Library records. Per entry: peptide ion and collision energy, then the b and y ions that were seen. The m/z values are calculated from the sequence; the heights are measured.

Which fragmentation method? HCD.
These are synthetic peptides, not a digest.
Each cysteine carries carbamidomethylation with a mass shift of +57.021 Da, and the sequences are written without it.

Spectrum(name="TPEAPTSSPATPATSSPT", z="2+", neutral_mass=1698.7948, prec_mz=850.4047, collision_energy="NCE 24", peak_list=[
    (199.108, 8, "b2"),
    (217.118, 100, "y2"),
    (304.150, 14, "y3"),
    (328.150, 2, "b3"),
    (391.182, 2, "y4"),
    (399.187, 8, "b4"),
    (492.230, 4, "y5"),
    (597.288, 2, "b6"),
    (660.320, 33, "y7"),
    (684.320, 3, "b7"),
    (761.368, 4, "y8"),
    (771.352, 12, "b8"),
    (832.405, 9, "y9"),
    (929.457, 10, "y10"),
    (939.442, 8, "b10"),
    (1016.490, 2, "y11"),
    (1040.490, 40, "b11"),
    (1208.579, 7, "b13"),
    (1301.622, 2, "y14"),
    (1309.627, 5, "b14"),
    (1396.659, 5, "b15"),
    (1483.691, 22, "b16")
])

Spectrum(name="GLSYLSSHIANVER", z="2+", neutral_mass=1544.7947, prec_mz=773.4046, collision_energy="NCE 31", peak_list=[
    (171.113, 17, "b2"),
    (175.119, 45, "y1"),
    (258.145, 36, "b3"),
    (304.162, 9, "y2"),
    (419.730, 14, "y7++"),
    (421.208, 14, "b4"),
    (463.246, 7, "y8++"),
    (506.762, 24, "y9++"),
    (517.273, 17, "y4"),
    (534.292, 30, "b5"),
    (563.304, 22, "y10++"),
    (588.310, 57, "y5"),
    (621.324, 3, "b6"),
    (644.836, 25, "y11++"),
    (688.352, 46, "y12++"),
    (701.394, 42, "y6"),
    (744.894, 7, "y13++"),
    (838.453, 41, "y7"),
    (845.415, 9, "b8"),
    (925.485, 40, "y8"),
    (958.499, 10, "b9"),
    (1012.517, 100, "y9"),
    (1029.536, 5, "b10"),
    (1125.601, 41, "y10"),
    (1143.579, 2, "b11"),
    (1242.648, 2, "b12"),
    (1288.664, 11, "y11"),
    (1375.696, 11, "y12")
])

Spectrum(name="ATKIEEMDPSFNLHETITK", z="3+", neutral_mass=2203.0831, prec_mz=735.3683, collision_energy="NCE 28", peak_list=[
    (147.113, 12, "y1"),
    (173.092, 5, "b2"),
    (248.160, 16, "y2"),
    (301.187, 14, "b3"),
    (361.245, 5, "y3"),
    (364.701, 7, "y6++"),
    (414.271, 30, "b4"),
    (421.243, 5, "y7++"),
    (462.292, 7, "y4"),
    (478.264, 5, "y8++"),
    (543.314, 9, "b5"),
    (551.798, 7, "y9++"),
    (591.335, 12, "y5"),
    (595.314, 2, "y10++"),
    (643.841, 100, "y11++"),
    (672.356, 9, "b6"),
    (701.354, 12, "y12++"),
    (728.394, 21, "y6"),
    (766.874, 12, "y13++"),
    (803.397, 5, "b7"),
    (807.385, 5, "b14++"),
    (831.396, 12, "y14++"),
    (841.478, 7, "y7"),
    (895.917, 35, "y15++"),
    (918.424, 33, "b8"),
    (922.430, 5, "b16++"),
    (952.459, 26, "y16++"),
    (955.521, 16, "y8"),
    (978.972, 2, "b17++"),
    (1016.506, 5, "y17++"),
    (1029.496, 2, "b18++"),
    (1102.589, 7, "y9"),
    (1189.621, 5, "y10"),
    (1286.674, 19, "y11"),
    (1401.701, 2, "y12")
])